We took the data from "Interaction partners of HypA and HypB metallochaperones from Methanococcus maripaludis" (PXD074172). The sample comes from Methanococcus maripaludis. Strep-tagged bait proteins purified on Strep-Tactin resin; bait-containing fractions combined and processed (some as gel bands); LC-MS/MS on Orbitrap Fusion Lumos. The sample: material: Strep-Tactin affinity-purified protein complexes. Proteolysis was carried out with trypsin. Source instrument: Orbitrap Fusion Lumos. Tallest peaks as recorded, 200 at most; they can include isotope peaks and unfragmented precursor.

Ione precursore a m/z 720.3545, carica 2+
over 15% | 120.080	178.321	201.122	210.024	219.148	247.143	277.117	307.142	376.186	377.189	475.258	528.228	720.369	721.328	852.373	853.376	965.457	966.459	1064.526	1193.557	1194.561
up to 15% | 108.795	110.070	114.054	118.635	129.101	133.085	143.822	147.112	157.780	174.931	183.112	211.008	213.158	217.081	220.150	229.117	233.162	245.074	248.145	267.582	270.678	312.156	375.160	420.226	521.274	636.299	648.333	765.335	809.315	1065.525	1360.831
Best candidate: VFEVISEDTIC[+57.0215]K
Match confidence: firm, 99%
Mods: carbamidomethylation on C11
Precursor mass error: -4.8 ppm
Share of listed intensity explained: 77%
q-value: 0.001
Protein's organism: Methanococcus maripaludis
Cleavage: one end was not made by the enzyme
Order not shown by the fragments: V1-F2
Annotation: 219.148 -> a2, 852.373 -> y7, 376.186 -> b3, 247.143 -> b2, 965.457 -> y8, 120.080 -> immonium F, 307.142 -> y2, 853.376 -> y7 iso1, 966.459 -> y8 iso1, 1064.526 -> y9, 277.117 -> int. FE, 1193.557 -> y10, 1194.561 -> y10 iso1, 201.122 -> int. IS, 377.189 -> b3 iso1, 475.258 -> b4, 1065.525 -> y9 iso1, 765.335 -> y6, 220.150 -> a2 iso1, 636.299 -> y5, 420.226 -> y3, 183.112 -> int. IS-18, 147.112 -> y1, 229.117 -> int. EV, 521.274 -> y4, 129.101 -> y1-18, 248.145 -> b2 iso1, 245.074 -> int. ED, 217.081 -> int. SE, 213.158 -> int. VI